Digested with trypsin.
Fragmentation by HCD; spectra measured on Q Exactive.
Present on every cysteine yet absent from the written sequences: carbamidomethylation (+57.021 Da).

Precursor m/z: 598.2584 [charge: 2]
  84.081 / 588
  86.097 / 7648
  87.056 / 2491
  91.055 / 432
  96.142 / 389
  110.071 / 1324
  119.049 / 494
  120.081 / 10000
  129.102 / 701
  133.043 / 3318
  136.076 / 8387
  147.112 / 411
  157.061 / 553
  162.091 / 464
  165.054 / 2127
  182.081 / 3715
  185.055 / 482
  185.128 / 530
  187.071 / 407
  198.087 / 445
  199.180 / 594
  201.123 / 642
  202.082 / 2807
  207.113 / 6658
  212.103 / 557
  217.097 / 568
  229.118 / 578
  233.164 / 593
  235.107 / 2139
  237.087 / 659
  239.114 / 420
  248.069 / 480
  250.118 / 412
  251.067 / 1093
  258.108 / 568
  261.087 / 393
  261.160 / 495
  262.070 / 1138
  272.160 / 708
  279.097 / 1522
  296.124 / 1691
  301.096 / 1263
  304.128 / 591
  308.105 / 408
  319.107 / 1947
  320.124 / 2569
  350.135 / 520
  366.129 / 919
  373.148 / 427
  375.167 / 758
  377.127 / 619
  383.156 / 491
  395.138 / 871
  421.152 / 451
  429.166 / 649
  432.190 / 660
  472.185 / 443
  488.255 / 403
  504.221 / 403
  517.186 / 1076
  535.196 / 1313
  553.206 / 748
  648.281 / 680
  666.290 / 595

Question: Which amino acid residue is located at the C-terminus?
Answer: It is tyrosine (Y).

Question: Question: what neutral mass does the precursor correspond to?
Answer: 1194.502 Da, found by subtracting 1.00728 from the m/z and multiplying the difference by 2.

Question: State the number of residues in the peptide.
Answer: Residue count: 10.

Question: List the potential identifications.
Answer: SFCSALFSNY (near certain, 99%)

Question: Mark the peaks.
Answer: 182.081 (y1) | 296.124 (y2) | 383.156 (y3) | 235.107 (b2) | 395.138 (b3) | 553.206 (b5) | 666.290 (b6) | 279.097 (y2-NH3) | 366.129 (y3-NH3) | 217.097 (b2-H2O) | 377.127 (b3-H2O) | 535.196 (b5-H2O) | 648.281 (b6-H2O) | 207.113 (a2) | 185.128 (int. AL) | 202.082 (int. SN) | 233.164 (int. LF-CO) | 248.069 (int. CS) | 261.160 (int. LF) | 272.160 (int. SAL) | 301.096 (int. CSA-H2O) | 308.105 (int. FC) | 319.107 (int. CSA) | 432.190 (int. CSAL) | 86.097 (Imm-L/I) | 87.056 (Imm-N) | 120.081 (Imm-F) | 133.043 (Imm-C(cam)) | 136.076 (Imm-Y)

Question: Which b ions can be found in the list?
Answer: b2, b3, b5 and b6.

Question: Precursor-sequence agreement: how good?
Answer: The computed m/z is 598.2581; the error is therefore +0.6 ppm.